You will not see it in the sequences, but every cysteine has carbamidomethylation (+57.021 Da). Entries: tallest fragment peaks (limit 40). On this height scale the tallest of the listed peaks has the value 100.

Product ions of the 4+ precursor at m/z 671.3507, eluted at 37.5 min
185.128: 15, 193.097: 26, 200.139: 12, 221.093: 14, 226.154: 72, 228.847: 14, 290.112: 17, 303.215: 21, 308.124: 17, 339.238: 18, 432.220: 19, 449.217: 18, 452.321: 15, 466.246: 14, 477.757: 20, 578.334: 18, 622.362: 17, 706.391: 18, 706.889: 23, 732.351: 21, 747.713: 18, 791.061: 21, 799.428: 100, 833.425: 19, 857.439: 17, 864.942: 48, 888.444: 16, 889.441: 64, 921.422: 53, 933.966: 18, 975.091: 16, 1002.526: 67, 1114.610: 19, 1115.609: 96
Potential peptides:
* IAKEVFEHMWAGEGRPAEIVEKR | 90%
Mass error: -0.4 ppm | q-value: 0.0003 | Species: Caulobacter vibrioides | Observed mass: 2681.374 Da
Peak assignments: 185.128 [b2], 303.215 [y2], 477.757 [b8^2+], 706.391 [y13^2+], 706.889 [y13^2+ M+1], 747.713 [y19^3+], 799.428 [y14^2+], 833.425 [y21^3+], 864.942 [y15^2+]
Likely also present: PKLIELVDGEAR, charge 2, m/z 670.38; its peaks: 226.154 [b2], 339.238 [b3], 432.220 [y4], 452.321 [b4], 888.444 [y8], 1114.610 [y10]

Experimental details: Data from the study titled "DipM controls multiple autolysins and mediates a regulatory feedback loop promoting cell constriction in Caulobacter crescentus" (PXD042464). This sample is of Caulobacter vibrioides origin. The proteins had been digested by trypsin. MS2 spectra: HCD, acquired on Q Exactive Plus.